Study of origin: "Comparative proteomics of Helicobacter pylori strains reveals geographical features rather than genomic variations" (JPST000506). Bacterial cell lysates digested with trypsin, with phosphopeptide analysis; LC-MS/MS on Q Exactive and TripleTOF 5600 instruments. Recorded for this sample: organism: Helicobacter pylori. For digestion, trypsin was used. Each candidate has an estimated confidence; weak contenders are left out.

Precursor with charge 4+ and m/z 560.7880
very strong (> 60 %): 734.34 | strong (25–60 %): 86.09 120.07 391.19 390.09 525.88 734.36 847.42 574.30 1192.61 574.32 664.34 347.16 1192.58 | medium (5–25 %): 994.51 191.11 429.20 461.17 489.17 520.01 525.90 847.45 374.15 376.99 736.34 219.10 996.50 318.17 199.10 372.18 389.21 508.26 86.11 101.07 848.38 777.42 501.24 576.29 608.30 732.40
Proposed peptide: AFQFLGLSALPTFIC[+57.0215]NDVVK - probable, 90%
Modified residues: carbamidomethylation on C15
Calculated monoisotopic mass: 2239.1711 Da
Precursor error: -21.5 ppm
Precursor neutral mass: 2239.123 Da
Ions assigned: {"574.32": "y(5)+", "664.34": "b(6)+", "732.40": "y(13)++", "734.36": "y(6)+", "777.42": "b(7)+", "847.42": "y(7)+", "994.51": "y(8)+", "1192.61": "y(10)+"}